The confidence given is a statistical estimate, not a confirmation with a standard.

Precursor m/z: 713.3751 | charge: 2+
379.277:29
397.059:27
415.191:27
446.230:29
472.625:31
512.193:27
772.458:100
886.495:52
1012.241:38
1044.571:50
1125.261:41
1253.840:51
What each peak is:
y7	772.458
y8 +N	886.495
y10 +GT	1044.571
Peptide: AFYGTNPADTKLK
Confidence in the match: 90%
Modifications: none
Formula: C65H100N16O20
Monoisotopic mass: 1424.7300 Da
Mass error: +4.0 ppm
Share of listed intensity explained: 40%
Bonds covered: 3 of 12
Order not shown by the fragments: A1-Y3, G4-T5, P7-K13

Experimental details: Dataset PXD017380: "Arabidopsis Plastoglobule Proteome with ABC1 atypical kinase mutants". The analysed material came from Arabidopsis thaliana. Conditions of this sample: strain: Col-0; time: 2.5 weeks growth; medium: soil, 16 hour photoperiod. Protease: trypsin. Spectra from Q Exactive.